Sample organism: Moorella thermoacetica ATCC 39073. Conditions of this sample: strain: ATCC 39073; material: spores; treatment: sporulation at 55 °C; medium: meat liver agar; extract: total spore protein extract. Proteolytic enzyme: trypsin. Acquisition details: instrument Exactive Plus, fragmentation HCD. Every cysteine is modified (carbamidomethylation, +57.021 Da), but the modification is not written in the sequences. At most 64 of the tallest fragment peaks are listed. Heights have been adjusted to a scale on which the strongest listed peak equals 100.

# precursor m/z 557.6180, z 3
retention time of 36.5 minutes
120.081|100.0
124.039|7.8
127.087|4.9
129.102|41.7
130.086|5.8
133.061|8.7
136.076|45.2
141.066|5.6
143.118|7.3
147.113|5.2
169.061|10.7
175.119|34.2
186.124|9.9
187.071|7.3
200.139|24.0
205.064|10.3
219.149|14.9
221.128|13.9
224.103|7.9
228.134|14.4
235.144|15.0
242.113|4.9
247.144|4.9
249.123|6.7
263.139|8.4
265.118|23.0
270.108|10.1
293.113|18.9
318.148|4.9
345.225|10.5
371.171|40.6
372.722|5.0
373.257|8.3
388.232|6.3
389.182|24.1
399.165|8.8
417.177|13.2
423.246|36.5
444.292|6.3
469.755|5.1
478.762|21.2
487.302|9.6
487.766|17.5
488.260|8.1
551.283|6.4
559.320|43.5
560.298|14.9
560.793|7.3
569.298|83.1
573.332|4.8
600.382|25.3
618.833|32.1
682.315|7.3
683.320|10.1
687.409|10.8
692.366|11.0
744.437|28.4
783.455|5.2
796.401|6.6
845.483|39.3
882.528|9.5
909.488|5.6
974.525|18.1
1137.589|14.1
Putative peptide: EGTFVYETGKGEVVR
Reliability: very high
Molecular formula: C74H115N19O25
Calculated monoisotopic mass: 1669.8312 Da
Intensity explained: 67%
Backbone bonds with an ion: 11 of 14
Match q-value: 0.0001
Source protein: AAA+ ATPase domain-containing protein (Moth_0638, Q2RKS3)
Protein positions: 508-522
Organism: Moorella thermoacetica
Identified fragments:
120.081|100.0 [Imm-F]
124.039|7.8 [n/a]
127.087|4.9 [n/a]
129.102|41.7 [n/a]
130.086|5.8 [n/a]
133.061|8.7 [n/a]
136.076|45.2 [Imm-Y]
141.066|5.6 [n/a]
143.118|7.3 [n/a]
147.113|5.2 [n/a]
169.061|10.7 [b2-H2O]
175.119|34.2 [y1]
186.124|9.9 [internal GK]
187.071|7.3 [b2]
200.139|24.0 [n/a]
205.064|10.3 [n/a]
219.149|14.9 [internal FV-CO]
221.128|13.9 [internal TF-CO]
224.103|7.9 [n/a]
228.134|14.4 [n/a]
235.144|15.0 [internal VY-CO]
242.113|4.9 [n/a]
247.144|4.9 [internal FV]
249.123|6.7 [internal TF]
263.139|8.4 [internal VY]
265.118|23.0 [internal YE-CO]
270.108|10.1 [b3-H2O]
293.113|18.9 [internal YE]
318.148|4.9 [n/a]
345.225|10.5 [n/a]
371.171|40.6 [n/a]
372.722|5.0 [y7++]
373.257|8.3 [y3]
388.232|6.3 [n/a]
389.182|24.1 [n/a]
399.165|8.8 [n/a]
417.177|13.2 [b4-H2O]
423.246|36.5 [y8++]
444.292|6.3 [n/a]
469.755|5.1 [n/a]
478.762|21.2 [y9-H2O++]
487.302|9.6 [n/a]
487.766|17.5 [y9++]
488.260|8.1 [n/a]
551.283|6.4 [n/a]
559.320|43.5 [y5]
560.298|14.9 [y10-H2O++]
560.793|7.3 [n/a]
569.298|83.1 [y10++]
573.332|4.8 [n/a]
600.382|25.3 [n/a]
618.833|32.1 [y11++]
682.315|7.3 [n/a]
683.320|10.1 [n/a]
687.409|10.8 [y6]
692.366|11.0 [y12++]
744.437|28.4 [y7]
783.455|5.2 [n/a]
796.401|6.6 [n/a]
845.483|39.3 [y8]
882.528|9.5 [n/a]
909.488|5.6 [n/a]
974.525|18.1 [y9]
1137.589|14.1 [y10]